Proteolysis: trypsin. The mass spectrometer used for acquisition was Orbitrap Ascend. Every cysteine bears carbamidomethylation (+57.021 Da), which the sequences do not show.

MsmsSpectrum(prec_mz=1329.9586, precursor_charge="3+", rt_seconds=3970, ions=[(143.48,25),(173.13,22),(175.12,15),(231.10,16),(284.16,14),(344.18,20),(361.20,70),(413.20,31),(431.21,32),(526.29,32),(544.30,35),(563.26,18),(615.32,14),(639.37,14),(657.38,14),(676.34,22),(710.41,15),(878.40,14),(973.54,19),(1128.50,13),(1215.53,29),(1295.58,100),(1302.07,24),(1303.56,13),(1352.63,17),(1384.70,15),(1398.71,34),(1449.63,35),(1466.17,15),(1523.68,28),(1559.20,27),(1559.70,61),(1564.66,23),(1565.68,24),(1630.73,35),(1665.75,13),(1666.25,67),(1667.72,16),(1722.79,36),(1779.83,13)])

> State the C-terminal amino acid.
Arginine, written R.

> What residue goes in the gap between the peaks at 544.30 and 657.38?
Peak-to-peak difference 113.08; matches leucine or isoleucine (L/I), residue mass 113.08.

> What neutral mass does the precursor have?
Subtract 1.00728 from the m/z and multiply the result by 3: 3986.854 Da.

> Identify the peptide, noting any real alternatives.
* SITEIIAE(+14.02)ADNNIPSEQIDKDIDSFSSYSDISDWR [90%]

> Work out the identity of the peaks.
ion	m/z
a2	173.13
y1	175.12
TE internal	231.10
b3-H2O	284.16
ITE internal	344.18
y2	361.20
b4-H2O	413.20
b4	431.21
b5-H2O	526.29
b5	544.30
y4	563.26
b6-H2O	639.37
b6	657.38
y5	676.34
b7-H2O	710.41
y7	878.40
y9	1128.50
y10	1215.53
y22²⁺	1295.58
b13	1398.71
y12	1449.63
y25²⁺	1466.17
y26²⁺	1523.68
y27²⁺	1559.20
y27²⁺ iso1	1559.70
y13	1564.66
y28²⁺	1630.73
y29²⁺	1666.25
y30²⁺	1722.79

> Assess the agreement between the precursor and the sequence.
Calculated m/z 1329.9588 implies an error of -0.1 ppm.

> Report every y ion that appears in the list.
y1, y2, y4, y5, y7, y9, y10, y12, y13, y22, y25, y26, y27, y28, y29 and y30.